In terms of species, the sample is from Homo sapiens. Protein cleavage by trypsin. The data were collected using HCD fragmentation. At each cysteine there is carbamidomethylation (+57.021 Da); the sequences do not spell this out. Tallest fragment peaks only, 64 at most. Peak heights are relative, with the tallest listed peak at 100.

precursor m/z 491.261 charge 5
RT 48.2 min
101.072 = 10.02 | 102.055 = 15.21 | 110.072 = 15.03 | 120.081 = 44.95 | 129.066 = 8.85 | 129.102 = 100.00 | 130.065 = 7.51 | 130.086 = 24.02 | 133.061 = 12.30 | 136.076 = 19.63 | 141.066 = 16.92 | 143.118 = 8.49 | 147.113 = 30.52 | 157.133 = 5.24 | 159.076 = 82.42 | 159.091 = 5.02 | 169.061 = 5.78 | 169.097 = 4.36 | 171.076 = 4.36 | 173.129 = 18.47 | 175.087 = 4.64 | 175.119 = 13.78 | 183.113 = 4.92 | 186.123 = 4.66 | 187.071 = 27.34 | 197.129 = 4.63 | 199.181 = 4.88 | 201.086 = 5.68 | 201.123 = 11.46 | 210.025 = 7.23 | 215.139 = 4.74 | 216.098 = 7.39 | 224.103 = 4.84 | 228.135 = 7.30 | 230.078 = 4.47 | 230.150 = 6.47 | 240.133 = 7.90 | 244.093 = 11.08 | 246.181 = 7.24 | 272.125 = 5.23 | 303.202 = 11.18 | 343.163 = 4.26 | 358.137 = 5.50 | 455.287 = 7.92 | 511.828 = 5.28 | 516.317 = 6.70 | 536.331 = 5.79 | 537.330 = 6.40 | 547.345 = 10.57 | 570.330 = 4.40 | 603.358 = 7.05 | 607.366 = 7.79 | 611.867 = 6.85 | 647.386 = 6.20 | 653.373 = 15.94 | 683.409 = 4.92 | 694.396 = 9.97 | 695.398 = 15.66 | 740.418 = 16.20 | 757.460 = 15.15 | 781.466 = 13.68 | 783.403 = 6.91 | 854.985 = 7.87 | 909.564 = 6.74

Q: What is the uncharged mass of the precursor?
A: 2451.269 Da, where the mass equals 5 times (m/z − 1.00728).

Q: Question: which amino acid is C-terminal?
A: K, lysine.

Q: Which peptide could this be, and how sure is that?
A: {"DATNDQVTKDAAEAIKKHNVGVK": "99%"}

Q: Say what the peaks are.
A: Q immonium = 101.072; E immonium = 102.055; H immonium = 110.072; y1-H2O = 129.102; y1-NH3 = 130.086; y1 = 147.113; a2 = 159.076; b2-H2O = 169.061; b2 = 187.071; y2 = 246.181; AAE internal = 272.125; y3 = 303.202; DQV internal = 343.163; NDQ internal = 358.137; y8^2 = 455.287; y9^2 = 511.828; y5 = 516.317; y10^2 = 547.345; y16^3 = 570.330; y11^2 = 611.867; y12^2 = 647.386; y6 = 653.373; y14^2 = 740.418; y7 = 781.466; y16^2 = 854.985; y8 = 909.564

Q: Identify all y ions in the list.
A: y1, y2, y3, y5, y6, y7, y8, y9, y10, y11, y12, y14 and y16.